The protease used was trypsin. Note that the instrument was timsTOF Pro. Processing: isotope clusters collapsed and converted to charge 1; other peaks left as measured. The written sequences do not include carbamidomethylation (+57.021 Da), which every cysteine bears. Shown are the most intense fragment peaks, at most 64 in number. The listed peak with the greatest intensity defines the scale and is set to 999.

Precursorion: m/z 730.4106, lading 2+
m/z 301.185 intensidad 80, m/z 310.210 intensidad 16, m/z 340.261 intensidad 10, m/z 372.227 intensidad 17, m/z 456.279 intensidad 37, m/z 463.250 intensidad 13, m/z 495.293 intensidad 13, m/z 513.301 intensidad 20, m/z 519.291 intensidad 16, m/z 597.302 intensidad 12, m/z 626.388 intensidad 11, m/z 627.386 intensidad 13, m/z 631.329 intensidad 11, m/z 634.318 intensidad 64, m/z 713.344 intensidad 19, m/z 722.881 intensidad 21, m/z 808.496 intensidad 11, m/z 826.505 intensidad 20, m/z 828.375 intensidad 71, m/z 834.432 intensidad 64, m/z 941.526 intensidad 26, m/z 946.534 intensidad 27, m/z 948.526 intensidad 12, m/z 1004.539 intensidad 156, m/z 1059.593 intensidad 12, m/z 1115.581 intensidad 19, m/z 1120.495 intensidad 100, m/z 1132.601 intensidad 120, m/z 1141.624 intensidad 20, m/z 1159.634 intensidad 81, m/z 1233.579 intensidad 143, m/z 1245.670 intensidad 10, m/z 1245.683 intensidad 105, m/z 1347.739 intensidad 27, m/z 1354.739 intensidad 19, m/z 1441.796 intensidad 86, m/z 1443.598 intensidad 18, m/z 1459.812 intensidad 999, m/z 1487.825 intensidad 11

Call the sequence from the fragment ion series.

Precursor neutral mass is 1458.807 Da (m/z 730.4106, charge state 2+).

y series (read from the C-terminus; start 19.018, water plus a proton):
y? 301.185: +282.167 = unidentified residues
y? 372.227: +71.042 = A
y? 519.291: +147.064 = F
y? 634.318: +115.027 = D
y? 834.432: +200.114 = tentatively L/I + S, or T + V, order unknown
y? 1004.539: +170.107 = tentatively A + V, or G + L/I, order unknown
y? 1132.601: +128.062 = Q
y? 1245.683: +113.082 = L/I
Remaining mass between the last y ion and MH+: 214.13 = tentatively L/I + T, order unknown

b series (read from the N-terminus; start 1.007, a proton):
b? 456.279: +455.272 = unidentified residues
b? 513.301: +57.022 = G
b? 626.388: +113.087 = L/I
b? 826.505: +200.117 = tentatively L/I + S, or T + V, order unknown
b? 941.526: +115.021 = D
b? 1159.634: +218.108 = tentatively A + F, order unknown
Spacing between the final b ion and MH+ minus water: 282.17 = unidentified residues

Partial sequence: <214.13>LQGL<200.117>DFA<282.167>. Read L as L or I.

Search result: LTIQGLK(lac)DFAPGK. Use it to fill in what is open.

The gap of 214.13 is LT, calculated 214.132.
The gap of 200.117 is K(lac), calculated 200.116.
The gap of 282.167 is PGK, calculated 282.169.
Peptide mass: 1458.808 Da (calculated).

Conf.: highly likely, 90%
Fragment matches: y3 = 301.185, b3-18 = 310.210, y4 = 372.227, b4 = 456.279, b5-18 = 495.293, b5 = 513.301, y5 = 519.291, b6 = 626.388, y6 = 634.318, b7-18 = 808.496, b7 = 826.505, y7 = 834.432, b8 = 941.526, y9 = 1004.539, y10-17 = 1115.581, y10 = 1132.601, b10-18 = 1141.624, b10 = 1159.634, y11 = 1245.683, precursor = 1459.812